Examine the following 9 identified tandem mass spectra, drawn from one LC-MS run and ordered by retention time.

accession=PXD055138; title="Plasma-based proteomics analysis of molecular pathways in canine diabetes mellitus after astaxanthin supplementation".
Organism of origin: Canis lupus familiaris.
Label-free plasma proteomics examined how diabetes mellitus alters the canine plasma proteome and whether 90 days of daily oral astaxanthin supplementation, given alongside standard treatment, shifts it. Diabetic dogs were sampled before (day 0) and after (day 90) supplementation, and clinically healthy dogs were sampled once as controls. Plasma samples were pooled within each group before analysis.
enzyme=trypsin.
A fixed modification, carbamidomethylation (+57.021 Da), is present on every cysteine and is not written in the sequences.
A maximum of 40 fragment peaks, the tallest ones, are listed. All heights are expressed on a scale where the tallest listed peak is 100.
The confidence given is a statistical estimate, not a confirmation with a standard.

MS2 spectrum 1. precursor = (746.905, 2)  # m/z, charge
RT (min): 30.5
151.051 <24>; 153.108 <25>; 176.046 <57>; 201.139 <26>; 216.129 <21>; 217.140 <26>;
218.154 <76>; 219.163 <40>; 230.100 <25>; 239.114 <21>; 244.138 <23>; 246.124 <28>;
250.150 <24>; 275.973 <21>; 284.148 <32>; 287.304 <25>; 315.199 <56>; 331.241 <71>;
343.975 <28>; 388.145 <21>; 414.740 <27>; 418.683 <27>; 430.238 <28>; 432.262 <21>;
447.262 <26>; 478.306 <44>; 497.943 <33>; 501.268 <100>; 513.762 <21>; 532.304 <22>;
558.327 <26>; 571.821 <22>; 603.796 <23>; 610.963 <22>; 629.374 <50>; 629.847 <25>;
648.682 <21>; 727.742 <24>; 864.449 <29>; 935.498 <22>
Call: KSVDKAPECFLAK
Confidence: 0.99
Other contenders: none in contention
Order not shown by the fragments: K1-S2, P7-C9, A12-K13
Assigned peaks:
151.051 <24> <?>; 153.108 <25> <?>; 176.046 <57> <?>; 201.139 <26> <?>; 216.129 <21> <b2>; 217.140 <26> <?>;
218.154 <76> <y2>; 219.163 <40> <?>; 230.100 <25> <?>; 239.114 <21> <?>; 244.138 <23> <?>; 246.124 <28> <?>;
250.150 <24> <?>; 275.973 <21> <?>; 284.148 <32> <?>; 287.304 <25> <?>; 315.199 <56> <b3>; 331.241 <71> <y3>;
343.975 <28> <?>; 388.145 <21> <?>; 414.740 <27> <?>; 418.683 <27> <?>; 430.238 <28> <b4>; 432.262 <21> <?>;
447.262 <26> <?>; 478.306 <44> <y4>; 497.943 <33> <?>; 501.268 <100> <?>; 513.762 <21> <?>; 532.304 <22> <y9++>;
558.327 <26> <b5>; 571.821 <22> <?>; 603.796 <23> <?>; 610.963 <22> <?>; 629.374 <50> <b6>; 629.847 <25> <b11-NH3++>;
648.682 <21> <?>; 727.742 <24> <?>; 864.449 <29> <y7>; 935.498 <22> <y8>

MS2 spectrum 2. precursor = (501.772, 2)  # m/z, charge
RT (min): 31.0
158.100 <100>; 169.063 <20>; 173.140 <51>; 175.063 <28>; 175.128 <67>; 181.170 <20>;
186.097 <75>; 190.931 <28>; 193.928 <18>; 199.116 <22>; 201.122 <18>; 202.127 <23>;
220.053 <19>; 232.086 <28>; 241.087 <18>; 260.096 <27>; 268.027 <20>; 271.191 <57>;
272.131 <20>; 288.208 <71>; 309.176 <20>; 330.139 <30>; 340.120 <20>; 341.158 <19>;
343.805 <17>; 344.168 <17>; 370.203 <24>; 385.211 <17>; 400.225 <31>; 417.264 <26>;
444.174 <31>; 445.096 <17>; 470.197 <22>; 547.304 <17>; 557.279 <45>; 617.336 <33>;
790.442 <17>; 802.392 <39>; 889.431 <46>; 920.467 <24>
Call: ISANAEELR
Confidence: 0.99
Other contenders: none in contention
Protein's organism: Canis lupus | Order not shown by the fragments: A3-N4, A5-E6, L8-R9
Assigned peaks:
158.100 <100> <?>; 169.063 <20> <?>; 173.140 <51> <?>; 175.063 <28> <?>; 175.128 <67> <?>; 181.170 <20> <?>;
186.097 <75> <?>; 190.931 <28> <?>; 193.928 <18> <?>; 199.116 <22> <?>; 201.122 <18> <b2>; 202.127 <23> <?>;
220.053 <19> <?>; 232.086 <28> <?>; 241.087 <18> <?>; 260.096 <27> <?>; 268.027 <20> <?>; 271.191 <57> <?>;
272.131 <20> <?>; 288.208 <71> <y2>; 309.176 <20> <y5++>; 330.139 <30> <?>; 340.120 <20> <?>; 341.158 <19> <?>;
343.805 <17> <?>; 344.168 <17> <?>; 370.203 <24> <?>; 385.211 <17> <?>; 400.225 <31> <y3-NH3>; 417.264 <26> <y3>;
444.174 <31> <int NAEE>; 445.096 <17> <?>; 470.197 <22> <?>; 547.304 <17> <?>; 557.279 <45> <?>; 617.336 <33> <y5>;
790.442 <17> <?>; 802.392 <39> <y7>; 889.431 <46> <y8>; 920.467 <24> <?>

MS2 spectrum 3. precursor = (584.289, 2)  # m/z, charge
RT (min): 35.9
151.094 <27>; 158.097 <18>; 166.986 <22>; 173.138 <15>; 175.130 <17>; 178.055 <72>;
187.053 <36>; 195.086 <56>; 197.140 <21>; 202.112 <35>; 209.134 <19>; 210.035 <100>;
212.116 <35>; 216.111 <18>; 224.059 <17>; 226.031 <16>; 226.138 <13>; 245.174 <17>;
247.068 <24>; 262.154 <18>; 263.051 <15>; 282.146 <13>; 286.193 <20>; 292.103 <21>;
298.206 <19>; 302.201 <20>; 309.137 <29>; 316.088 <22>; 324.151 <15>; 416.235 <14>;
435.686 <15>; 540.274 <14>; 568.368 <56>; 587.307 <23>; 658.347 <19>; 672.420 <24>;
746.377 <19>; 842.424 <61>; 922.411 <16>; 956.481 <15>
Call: NPNPSAPWER
Confidence: 0.90
Other contenders: none in contention
Order not shown by the fragments: N1-P2, P4-S5, P7-R10
Assigned peaks:
151.094 <27> <?>; 158.097 <18> <y1-NH3>; 166.986 <22> <?>; 173.138 <15> <?>; 175.130 <17> <?>; 178.055 <72> <?>;
187.053 <36> <?>; 195.086 <56> <?>; 197.140 <21> <?>; 202.112 <35> <?>; 209.134 <19> <?>; 210.035 <100> <?>;
212.116 <35> <?>; 216.111 <18> <?>; 224.059 <17> <?>; 226.031 <16> <?>; 226.138 <13> <?>; 245.174 <17> <?>;
247.068 <24> <?>; 262.154 <18> <?>; 263.051 <15> <?>; 282.146 <13> <?>; 286.193 <20> <?>; 292.103 <21> <?>;
298.206 <19> <?>; 302.201 <20> <?>; 309.137 <29> <?>; 316.088 <22> <?>; 324.151 <15> <?>; 416.235 <14> <?>;
435.686 <15> <?>; 540.274 <14> <?>; 568.368 <56> <?>; 587.307 <23> <y4>; 658.347 <19> <y5>; 672.420 <24> <?>;
746.377 <19> <?>; 842.424 <61> <y7>; 922.411 <16> <?>; 956.481 <15> <y8>

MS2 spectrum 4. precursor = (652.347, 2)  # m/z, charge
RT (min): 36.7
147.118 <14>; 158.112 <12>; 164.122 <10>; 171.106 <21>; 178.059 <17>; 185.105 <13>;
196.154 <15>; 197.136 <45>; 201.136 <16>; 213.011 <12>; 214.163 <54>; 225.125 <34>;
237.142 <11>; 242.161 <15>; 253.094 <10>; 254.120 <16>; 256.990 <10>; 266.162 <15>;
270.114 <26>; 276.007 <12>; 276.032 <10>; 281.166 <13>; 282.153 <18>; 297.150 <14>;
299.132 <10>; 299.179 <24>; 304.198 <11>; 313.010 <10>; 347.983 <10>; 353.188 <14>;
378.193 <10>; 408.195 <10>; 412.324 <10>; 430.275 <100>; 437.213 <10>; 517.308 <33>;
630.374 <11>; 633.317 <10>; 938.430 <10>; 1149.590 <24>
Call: QLGCGASLSPSVK
Confidence: 0.90
Other contenders: none in contention
Protein's organism: Canis lupus | Order not shown by the fragments: Q1-L2, C4-L8, P10-V12
Assigned peaks:
147.118 <14> <y1>; 158.112 <12> <?>; 164.122 <10> <?>; 171.106 <21> <?>; 178.059 <17> <?>; 185.105 <13> <?>;
196.154 <15> <?>; 197.136 <45> <?>; 201.136 <16> <?>; 213.011 <12> <?>; 214.163 <54> <a2>; 225.125 <34> <b2-NH3>;
237.142 <11> <?>; 242.161 <15> <b2>; 253.094 <10> <?>; 254.120 <16> <?>; 256.990 <10> <?>; 266.162 <15> <?>;
270.114 <26> <?>; 276.007 <12> <?>; 276.032 <10> <?>; 281.166 <13> <b3-H2O>; 282.153 <18> <b3-NH3>; 297.150 <14> <?>;
299.132 <10> <?>; 299.179 <24> <b3>; 304.198 <11> <?>; 313.010 <10> <?>; 347.983 <10> <?>; 353.188 <14> <?>;
378.193 <10> <?>; 408.195 <10> <?>; 412.324 <10> <?>; 430.275 <100> <y4>; 437.213 <10> <?>; 517.308 <33> <y5>;
630.374 <11> <?>; 633.317 <10> <?>; 938.430 <10> <?>; 1149.590 <24> <?>

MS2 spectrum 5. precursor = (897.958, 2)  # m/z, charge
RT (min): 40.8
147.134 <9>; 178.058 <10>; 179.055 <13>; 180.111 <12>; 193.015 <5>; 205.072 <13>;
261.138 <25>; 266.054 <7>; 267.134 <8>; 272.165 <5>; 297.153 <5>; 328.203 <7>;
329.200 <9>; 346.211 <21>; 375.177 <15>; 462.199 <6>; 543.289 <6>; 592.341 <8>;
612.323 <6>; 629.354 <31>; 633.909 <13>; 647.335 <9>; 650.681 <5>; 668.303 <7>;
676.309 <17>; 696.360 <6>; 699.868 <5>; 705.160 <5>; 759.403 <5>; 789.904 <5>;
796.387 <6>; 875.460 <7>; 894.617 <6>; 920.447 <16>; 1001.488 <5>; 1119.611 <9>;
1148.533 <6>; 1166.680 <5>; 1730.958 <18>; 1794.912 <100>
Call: IM[+15.9949]GGSVDAKGSFPWQAK
Confidence: 0.90
Other contenders: none in contention
Order not shown by the fragments: I1-M2, V6-D7, A8-K9, G10-F12, P13-W14, Q15-K17
Assigned peaks:
147.134 <9> <?>; 178.058 <10> <?>; 179.055 <13> <?>; 180.111 <12> <?>; 193.015 <5> <?>; 205.072 <13> <?>;
261.138 <25> <b2>; 266.054 <7> <?>; 267.134 <8> <?>; 272.165 <5> <?>; 297.153 <5> <?>; 328.203 <7> <y3-H2O>;
329.200 <9> <y3-NH3>; 346.211 <21> <y3>; 375.177 <15> <b4>; 462.199 <6> <b5>; 543.289 <6> <b6-H2O>; 592.341 <8> <?>;
612.323 <6> <y5-NH3>; 629.354 <31> <y5>; 633.909 <13> <?>; 647.335 <9> <?>; 650.681 <5> <?>; 668.303 <7> <?>;
676.309 <17> <b7>; 696.360 <6> <?>; 699.868 <5> <?>; 705.160 <5> <?>; 759.403 <5> <y6-NH3>; 789.904 <5> <?>;
796.387 <6> <?>; 875.460 <7> <b9>; 894.617 <6> <?>; 920.447 <16> <y8>; 1001.488 <5> <b11-H2O>; 1119.611 <9> <y10>;
1148.533 <6> <b12-H2O>; 1166.680 <5> <?>; 1730.958 <18> <?>; 1794.912 <100> <precursor>

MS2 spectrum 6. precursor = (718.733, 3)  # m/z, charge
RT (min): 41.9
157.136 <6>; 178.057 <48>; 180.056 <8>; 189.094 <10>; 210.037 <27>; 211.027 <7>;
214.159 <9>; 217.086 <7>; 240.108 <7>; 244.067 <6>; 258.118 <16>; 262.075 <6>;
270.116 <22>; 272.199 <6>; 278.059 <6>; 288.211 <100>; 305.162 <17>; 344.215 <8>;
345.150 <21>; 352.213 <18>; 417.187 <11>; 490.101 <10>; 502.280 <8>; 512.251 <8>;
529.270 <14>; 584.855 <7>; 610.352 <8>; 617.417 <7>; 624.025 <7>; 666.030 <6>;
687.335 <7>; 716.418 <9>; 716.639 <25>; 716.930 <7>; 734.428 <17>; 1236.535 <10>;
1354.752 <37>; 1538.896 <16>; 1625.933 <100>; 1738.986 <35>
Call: ASEQLSALGEKARPALEDLR
Confidence: 0.90
Other contenders: none in contention
Protein's organism: Canis lupus | Order not shown by the fragments: A1-Q4, G9-E10, K11-P14, A15-D18, L19-R20
Assigned peaks:
157.136 <6> <?>; 178.057 <48> <?>; 180.056 <8> <?>; 189.094 <10> <int SE-CO>; 210.037 <27> <?>; 211.027 <7> <?>;
214.159 <9> <?>; 217.086 <7> <int SE>; 240.108 <7> <?>; 244.067 <6> <?>; 258.118 <16> <y4-NH3++>; 262.075 <6> <?>;
270.116 <22> <b3-H2O>; 272.199 <6> <?>; 278.059 <6> <?>; 288.211 <100> <y2>; 305.162 <17> <?>; 344.215 <8> <?>;
345.150 <21> <int SEQ>; 352.213 <18> <?>; 417.187 <11> <?>; 490.101 <10> <?>; 502.280 <8> <?>; 512.251 <8> <b5-NH3>;
529.270 <14> <b5>; 584.855 <7> <y10++>; 610.352 <8> <?>; 617.417 <7> <?>; 624.025 <7> <?>; 666.030 <6> <?>;
687.335 <7> <b7>; 716.418 <9> <y6>; 716.639 <25> <?>; 716.930 <7> <?>; 734.428 <17> <y13++>; 1236.535 <10> <?>;
1354.752 <37> <y12>; 1538.896 <16> <y14>; 1625.933 <100> <y15>; 1738.986 <35> <y16>

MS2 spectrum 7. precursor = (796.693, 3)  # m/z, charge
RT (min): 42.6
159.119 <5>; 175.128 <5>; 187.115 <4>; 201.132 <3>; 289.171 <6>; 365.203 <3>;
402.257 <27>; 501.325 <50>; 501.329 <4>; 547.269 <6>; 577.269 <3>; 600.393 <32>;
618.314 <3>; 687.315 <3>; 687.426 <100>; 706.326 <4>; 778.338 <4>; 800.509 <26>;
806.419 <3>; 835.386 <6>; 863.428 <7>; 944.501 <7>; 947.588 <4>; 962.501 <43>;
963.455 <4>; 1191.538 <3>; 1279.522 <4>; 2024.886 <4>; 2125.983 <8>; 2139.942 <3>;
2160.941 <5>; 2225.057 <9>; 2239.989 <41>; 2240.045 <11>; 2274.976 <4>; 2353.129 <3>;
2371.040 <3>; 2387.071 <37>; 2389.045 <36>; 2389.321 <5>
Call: INHCEFDKFFSQGCAPGSMR
Confidence: 0.90
Other contenders: none in contention
Order not shown by the fragments: C4-F9, F10-S11, P16-M19
Assigned peaks:
159.119 <5> <?>; 175.128 <5> <y1>; 187.115 <4> <?>; 201.132 <3> <?>; 289.171 <6> <?>; 365.203 <3> <b3>;
402.257 <27> <?>; 501.325 <50> <?>; 501.329 <4> <?>; 547.269 <6> <y5>; 577.269 <3> <?>; 600.393 <32> <?>;
618.314 <3> <y6>; 687.315 <3> <?>; 687.426 <100> <?>; 706.326 <4> <?>; 778.338 <4> <y7>; 800.509 <26> <?>;
806.419 <3> <?>; 835.386 <6> <y8>; 863.428 <7> <?>; 944.501 <7> <?>; 947.588 <4> <?>; 962.501 <43> <?>;
963.455 <4> <y9>; 1191.538 <3> <b9>; 1279.522 <4> <?>; 2024.886 <4> <?>; 2125.983 <8> <?>; 2139.942 <3> <?>;
2160.941 <5> <y18>; 2225.057 <9> <?>; 2239.989 <41> <?>; 2240.045 <11> <?>; 2274.976 <4> <y19>; 2353.129 <3> <?>;
2371.040 <3> <?>; 2387.071 <37> <?>; 2389.045 <36> <?>; 2389.321 <5> <?>

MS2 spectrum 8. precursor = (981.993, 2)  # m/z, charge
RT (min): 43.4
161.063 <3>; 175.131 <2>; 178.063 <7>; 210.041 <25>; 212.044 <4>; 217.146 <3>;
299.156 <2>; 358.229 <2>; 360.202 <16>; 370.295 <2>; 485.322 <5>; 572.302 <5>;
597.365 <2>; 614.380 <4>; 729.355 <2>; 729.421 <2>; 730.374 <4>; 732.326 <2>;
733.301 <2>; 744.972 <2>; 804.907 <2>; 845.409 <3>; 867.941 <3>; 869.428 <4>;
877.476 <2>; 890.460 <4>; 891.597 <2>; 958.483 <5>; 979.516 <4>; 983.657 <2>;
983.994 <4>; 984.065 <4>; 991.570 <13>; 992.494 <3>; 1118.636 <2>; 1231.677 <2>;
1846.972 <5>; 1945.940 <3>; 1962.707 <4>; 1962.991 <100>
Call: DLKKEDFELLCPDGQR
Confidence: 0.90
Other contenders: none in contention
Protein's organism: Canis lupus | Order not shown by the fragments: D1-L2, D6-E8, P12-D13, G14-R16
Assigned peaks:
161.063 <3> <?>; 175.131 <2> <?>; 178.063 <7> <?>; 210.041 <25> <?>; 212.044 <4> <?>; 217.146 <3> <?>;
299.156 <2> <?>; 358.229 <2> <?>; 360.202 <16> <y3>; 370.295 <2> <?>; 485.322 <5> <b4>; 572.302 <5> <y5>;
597.365 <2> <?>; 614.380 <4> <b5>; 729.355 <2> <?>; 729.421 <2> <?>; 730.374 <4> <?>; 732.326 <2> <y6>;
733.301 <2> <?>; 744.972 <2> <?>; 804.907 <2> <?>; 845.409 <3> <y7>; 867.941 <3> <y14++>; 869.428 <4> <?>;
877.476 <2> <?>; 890.460 <4> <?>; 891.597 <2> <?>; 958.483 <5> <y8>; 979.516 <4> <?>; 983.657 <2> <?>;
983.994 <4> <?>; 984.065 <4> <?>; 991.570 <13> <?>; 992.494 <3> <?>; 1118.636 <2> <?>; 1231.677 <2> <b10>;
1846.972 <5> <?>; 1945.940 <3> <?>; 1962.707 <4> <?>; 1962.991 <100> <precursor>

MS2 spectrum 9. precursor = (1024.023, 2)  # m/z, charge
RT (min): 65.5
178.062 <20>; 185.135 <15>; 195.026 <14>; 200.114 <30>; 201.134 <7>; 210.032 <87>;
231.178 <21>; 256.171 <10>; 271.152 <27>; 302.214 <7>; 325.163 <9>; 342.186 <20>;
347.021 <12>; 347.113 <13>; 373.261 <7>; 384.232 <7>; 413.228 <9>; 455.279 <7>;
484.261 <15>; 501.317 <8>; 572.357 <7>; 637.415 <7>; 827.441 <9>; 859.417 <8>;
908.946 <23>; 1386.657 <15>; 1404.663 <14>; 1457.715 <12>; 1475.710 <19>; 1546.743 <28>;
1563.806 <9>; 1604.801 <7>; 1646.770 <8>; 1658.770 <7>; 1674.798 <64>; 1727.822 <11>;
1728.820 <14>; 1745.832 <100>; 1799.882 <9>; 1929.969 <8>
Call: EGCFSEEGPKLVAAAQAALV
Confidence: 0.90
Other contenders: none in contention
Protein's organism: Canis lupus | Order not shown by the fragments: E1-C3, F4-A13
Assigned peaks:
178.062 <20> <?>; 185.135 <15> <int AL>; 195.026 <14> <?>; 200.114 <30> <?>; 201.134 <7> <?>; 210.032 <87> <?>;
231.178 <21> <y2>; 256.171 <10> <int AAL>; 271.152 <27> <?>; 302.214 <7> <y3>; 325.163 <9> <?>; 342.186 <20> <int AAAQ>;
347.021 <12> <?>; 347.113 <13> <b3>; 373.261 <7> <y4>; 384.232 <7> <int QAAL>; 413.228 <9> <?>; 455.279 <7> <?>;
484.261 <15> <?>; 501.317 <8> <y5>; 572.357 <7> <y6>; 637.415 <7> <?>; 827.441 <9> <?>; 859.417 <8> <?>;
908.946 <23> <b18++>; 1386.657 <15> <b13-H2O>; 1404.663 <14> <b13>; 1457.715 <12> <b14-H2O>; 1475.710 <19> <b14>; 1546.743 <28> <b15>;
1563.806 <9> <?>; 1604.801 <7> <?>; 1646.770 <8> <?>; 1658.770 <7> <?>; 1674.798 <64> <b16>; 1727.822 <11> <b17-H2O>;
1728.820 <14> <b17-NH3>; 1745.832 <100> <b17>; 1799.882 <9> <b18-NH3>; 1929.969 <8> <b19>